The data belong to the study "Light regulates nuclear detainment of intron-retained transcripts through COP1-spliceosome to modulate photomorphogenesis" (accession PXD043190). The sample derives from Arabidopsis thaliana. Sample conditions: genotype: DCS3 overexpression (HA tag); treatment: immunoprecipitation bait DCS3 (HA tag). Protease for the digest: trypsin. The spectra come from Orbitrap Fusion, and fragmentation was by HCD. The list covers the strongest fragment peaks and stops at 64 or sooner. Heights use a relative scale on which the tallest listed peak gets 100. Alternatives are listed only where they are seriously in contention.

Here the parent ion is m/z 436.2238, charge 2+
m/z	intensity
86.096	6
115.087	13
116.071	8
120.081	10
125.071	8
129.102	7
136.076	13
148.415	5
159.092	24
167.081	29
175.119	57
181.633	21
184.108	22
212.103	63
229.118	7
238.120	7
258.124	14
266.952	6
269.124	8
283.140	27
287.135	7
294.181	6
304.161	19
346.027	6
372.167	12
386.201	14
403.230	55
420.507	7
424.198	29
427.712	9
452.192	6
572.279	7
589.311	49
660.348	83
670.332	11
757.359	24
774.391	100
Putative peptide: PNAWVER
How sure: 0.99
Modified residues: none
Chemical formula: C39H58N12O11
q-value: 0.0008
Protein: Beta-galactosidase (lacZ, P00722)
Protein positions: 804-810
Peptide ends: one end was not made by the enzyme
Peak identities:
774.391	y6
660.348	y5
212.103	b2
175.119	y1
403.230	y3
589.311	y4
283.140	b3
757.359	y6-NH3
159.092	immonium W
184.108	a2
304.161	y2
258.124	internal AW
386.201	y3-NH3
372.167	internal NAW
427.712	prec-NH3(2+)
287.135	y2-NH3
572.279	y4-NH3
229.118	internal VE
452.192	b4-NH3